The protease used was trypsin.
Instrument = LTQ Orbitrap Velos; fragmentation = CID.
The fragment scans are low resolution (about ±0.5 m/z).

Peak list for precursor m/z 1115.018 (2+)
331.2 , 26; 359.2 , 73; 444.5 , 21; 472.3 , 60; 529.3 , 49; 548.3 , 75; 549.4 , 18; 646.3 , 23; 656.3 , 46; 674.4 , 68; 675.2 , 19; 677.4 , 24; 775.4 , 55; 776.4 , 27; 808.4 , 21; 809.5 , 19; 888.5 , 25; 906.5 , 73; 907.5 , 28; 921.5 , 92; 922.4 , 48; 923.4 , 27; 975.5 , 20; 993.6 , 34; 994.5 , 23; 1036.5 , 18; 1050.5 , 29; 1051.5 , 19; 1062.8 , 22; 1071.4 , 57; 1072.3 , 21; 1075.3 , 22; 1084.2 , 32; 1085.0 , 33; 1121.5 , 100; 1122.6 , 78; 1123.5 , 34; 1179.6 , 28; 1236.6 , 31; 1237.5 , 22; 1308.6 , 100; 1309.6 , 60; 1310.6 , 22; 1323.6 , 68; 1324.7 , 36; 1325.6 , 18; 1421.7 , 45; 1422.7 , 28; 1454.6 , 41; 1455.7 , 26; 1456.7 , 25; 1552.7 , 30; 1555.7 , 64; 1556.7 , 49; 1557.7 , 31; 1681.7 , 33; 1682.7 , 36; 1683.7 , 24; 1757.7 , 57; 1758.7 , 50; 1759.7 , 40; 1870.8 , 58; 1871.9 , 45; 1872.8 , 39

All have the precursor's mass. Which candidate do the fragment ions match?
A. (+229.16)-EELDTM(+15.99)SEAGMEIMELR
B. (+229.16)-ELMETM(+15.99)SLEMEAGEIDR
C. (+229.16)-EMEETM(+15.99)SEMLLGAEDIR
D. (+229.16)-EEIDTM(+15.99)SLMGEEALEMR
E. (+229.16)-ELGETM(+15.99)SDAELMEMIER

Candidate E, (+229.16)-ELGETM(+15.99)SDAELMEMIER. Matched b and y ions by option: 7 for A, 5 for B, 3 for C, 5 for D and 20 for E.

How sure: confident
Labelled peaks: 1121.5 = y9+, 1308.6 = b10+, 921.5 = y7+, 1122.6 = y9+ iso1, 548.3 = y4+, 359.2 = b1+, 906.5 = b6+, 1323.6 = y11+, 1309.6 = b10+ iso1, 472.3 = b2+, 1870.8 = y16+, 1757.7 = y15+, 1758.7 = y15+ iso1, 529.3 = b3+, 922.4 = y7+ iso1, 1421.7 = b11+, 1871.9 = y16+ iso1, 1682.7 = b13+ iso1, 1324.7 = y11+ iso1, 993.6 = b7+, 1681.7 = b13+, 1236.6 = y10+, 1552.7 = b12+, 1050.5 = y8+, 907.5 = b6+ iso1, 1179.6 = b9+, 1422.7 = b11+ iso1, 331.2 = a1+, 888.5 = b6-H2O+, 677.4 = y5+, 994.5 = b7+ iso1, 1237.5 = y10+ iso1, 808.4 = y6+, 975.5 = b7-H2O+, 1051.5 = y8+ iso1, 549.4 = y4+ iso1